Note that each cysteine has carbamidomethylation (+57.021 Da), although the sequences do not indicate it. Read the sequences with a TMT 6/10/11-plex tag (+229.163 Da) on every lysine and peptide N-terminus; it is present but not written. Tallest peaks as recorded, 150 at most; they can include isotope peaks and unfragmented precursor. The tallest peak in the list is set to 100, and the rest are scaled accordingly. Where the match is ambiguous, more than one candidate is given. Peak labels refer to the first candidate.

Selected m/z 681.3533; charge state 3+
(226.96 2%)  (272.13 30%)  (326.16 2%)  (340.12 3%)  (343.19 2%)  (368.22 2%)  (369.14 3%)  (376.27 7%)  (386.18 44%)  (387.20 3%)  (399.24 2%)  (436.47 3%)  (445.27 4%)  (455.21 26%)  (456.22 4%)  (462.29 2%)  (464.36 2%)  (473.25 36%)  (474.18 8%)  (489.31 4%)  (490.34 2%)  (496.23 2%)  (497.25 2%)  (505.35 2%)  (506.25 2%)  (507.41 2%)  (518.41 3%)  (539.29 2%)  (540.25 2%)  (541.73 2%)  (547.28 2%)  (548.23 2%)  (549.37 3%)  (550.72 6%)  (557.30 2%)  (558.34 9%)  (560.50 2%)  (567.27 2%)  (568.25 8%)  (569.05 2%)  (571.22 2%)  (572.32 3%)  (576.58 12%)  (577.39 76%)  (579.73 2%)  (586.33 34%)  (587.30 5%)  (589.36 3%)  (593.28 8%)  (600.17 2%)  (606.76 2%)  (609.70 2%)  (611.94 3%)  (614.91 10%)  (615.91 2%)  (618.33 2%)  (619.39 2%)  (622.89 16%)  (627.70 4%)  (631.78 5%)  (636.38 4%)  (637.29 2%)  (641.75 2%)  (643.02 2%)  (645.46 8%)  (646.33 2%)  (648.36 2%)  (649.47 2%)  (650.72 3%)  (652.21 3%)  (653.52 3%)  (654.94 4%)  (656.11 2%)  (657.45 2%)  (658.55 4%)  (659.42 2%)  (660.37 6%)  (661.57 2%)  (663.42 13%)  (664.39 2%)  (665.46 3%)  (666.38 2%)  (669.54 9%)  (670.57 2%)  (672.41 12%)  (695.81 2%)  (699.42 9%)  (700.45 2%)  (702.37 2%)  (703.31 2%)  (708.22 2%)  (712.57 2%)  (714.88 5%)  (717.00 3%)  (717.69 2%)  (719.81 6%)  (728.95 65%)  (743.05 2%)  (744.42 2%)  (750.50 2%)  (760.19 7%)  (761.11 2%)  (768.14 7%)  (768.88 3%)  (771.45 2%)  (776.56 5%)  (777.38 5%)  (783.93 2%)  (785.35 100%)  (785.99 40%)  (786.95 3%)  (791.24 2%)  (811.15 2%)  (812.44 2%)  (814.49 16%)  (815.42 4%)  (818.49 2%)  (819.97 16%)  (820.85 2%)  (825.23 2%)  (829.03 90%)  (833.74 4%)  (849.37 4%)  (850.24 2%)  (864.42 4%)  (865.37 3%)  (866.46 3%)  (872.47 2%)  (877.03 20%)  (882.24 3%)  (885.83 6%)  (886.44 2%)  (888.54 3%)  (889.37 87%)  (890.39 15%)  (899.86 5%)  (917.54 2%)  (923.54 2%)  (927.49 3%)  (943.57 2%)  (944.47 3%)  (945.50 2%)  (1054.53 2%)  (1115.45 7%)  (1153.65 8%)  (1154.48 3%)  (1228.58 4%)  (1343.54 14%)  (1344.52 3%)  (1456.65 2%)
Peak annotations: 272.13: y(2); 386.18: y(3); 473.25: y(4); 586.33: y(5); 699.42: y(6); 814.49: y(7); 927.49: y(8); 1153.65: y(10); 577.39: y(10)++; 589.36: b(3); 703.31: b(4); 889.37: b(6); 1115.45: b(8); 558.34: b(8)++; 1228.58: b(9); 614.91: b(9)++; 1343.54: b(10); 672.41: b(10)++; 1456.65: b(11); 728.95: b(11)++; 829.03: b(13)++; 369.14: y(3)-NH3; 663.42: b(10)-H2O++; 819.97: b(13)-H2O++; 877.03: b(14)-H2O++; 455.21: y(4)-H2O or y(8)-H2O++; 568.25: y(10)-H2O++ or y(5)-H2O; 785.35: b(12)++ or y(14)++; 387.20: y(3) 13C; 587.30: y(5) 13C; 700.45: y(6) 13C; 815.42: y(7) 13C; 890.39: b(6) 13C; 1154.48: y(10) 13C; 1344.52: b(10) 13C
What it could be:
  LMDNGEPELDIISNPR - 0.99
Chemical formula: C84[13C]4H145N22[15N]O30S
Monoisotopic mass: 2041.0353 Da
Precursor mass error: +1.4 ppm
Cleavages seen: 10 of 15
Protein match: ATPase MORC2 (MORC2, Q9Y6X9)
Location: 206-221
Species: Homo sapiens
Neutral mass: 2041.038 Da
Residues the ladder does not order: L1-D3, G5-E6, P7-E8, P15-R16

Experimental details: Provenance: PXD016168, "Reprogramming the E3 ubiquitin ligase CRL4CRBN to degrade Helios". Species of origin: Homo sapiens. Sample conditions: run type: fraction series; strain: Jurkat; material: cells; health: T-cell acute lymphoblastic leukemia cell line; time: 4 hours; tmt channels: vehicle (DMSO) x3, ALV1 1 µM, ALV2 1 µM; fraction: 5. Peptides were produced with trypsin as the protease. MS/MS on Orbitrap Fusion Lumos, fragmentation by CID. Fragment tolerance: 0.5 m/z.